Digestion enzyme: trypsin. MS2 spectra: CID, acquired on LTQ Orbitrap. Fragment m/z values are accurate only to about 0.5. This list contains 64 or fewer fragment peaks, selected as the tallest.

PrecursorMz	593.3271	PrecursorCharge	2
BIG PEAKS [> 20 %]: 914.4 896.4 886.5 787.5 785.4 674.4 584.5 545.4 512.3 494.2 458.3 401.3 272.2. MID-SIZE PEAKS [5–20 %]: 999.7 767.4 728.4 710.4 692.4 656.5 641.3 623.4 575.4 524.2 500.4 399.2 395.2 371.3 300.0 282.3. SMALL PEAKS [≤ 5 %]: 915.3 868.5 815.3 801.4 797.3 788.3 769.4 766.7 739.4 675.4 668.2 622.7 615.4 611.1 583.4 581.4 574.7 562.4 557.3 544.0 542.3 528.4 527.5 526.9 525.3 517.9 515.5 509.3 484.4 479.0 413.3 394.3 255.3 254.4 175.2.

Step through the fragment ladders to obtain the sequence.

At charge 2+, a precursor m/z of 593.3271 gives a neutral mass of 1184.640 Da.

Stepping through the y ions from the C-terminus, beginning from water plus a proton (19.018):
y1 175.2: +156.2 = R
y3 401.3: +226.1 = a gap consistent with E + P, or L/I + L/I
y4 458.3: +57.0 = G
y5 545.4: +87.1 = S
y6 674.4: +129.0 = E
y7 787.5: +113.1 = L/I
y8 886.5: +99.0 = V
y9 999.7: +113.2 = L/I
Gap from the last y ion to MH+: 185.9 = a gap consistent with W, or A + D, or E + G, or S + V

Take a proton (1.007) as the start and read the b series from the N-terminus:
b? 300.0: +299.0 = a gap consistent with L/I + W
b? 399.2: +99.2 = V
b? 512.3: +113.1 = L/I
b? 641.3: +129.0 = E
b? 728.4: +87.1 = S
b? 785.4: +57.0 = G
b? 914.4: +129.0 = E
Remainder from the last b ion to MH+ minus water: 253.2 = a gap consistent with P + R

Joining the ladders at b 914.4 and y 175.2: 97.1 = P

Putting the steps together: [gap 185.9]LVLESGEPR. This is not a full sequence. Each L may be isoleucine.

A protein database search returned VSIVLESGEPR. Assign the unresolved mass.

185.9: VS, 186.100 by calculation
The peptide's calculated mass is 1184.640 Da.

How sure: 0.99
Annotated peaks:
mz,ion
914.4,b9
272.2,y2 or a3
674.4,y6
787.5,y7
458.3,y4
545.4,y5
401.3,y3
886.5,y8
584.5,precursor-H2O++
896.4,b9-H2O
785.4,b8
494.2,b5-H2O
512.3,b5
728.4,b7
710.4,b7-H2O
399.2,b4
641.3,b6
767.4,b8-H2O
623.4,b6-H2O
500.4,y9++
371.3,a4
300.0,b3
282.3,b3-H2O
999.7,y9
656.5,y6-H2O
484.4,a5
868.5,y8-H2O
769.4,y7-H2O
175.2,y1
915.3,b9 isotope
675.4,y6 isotope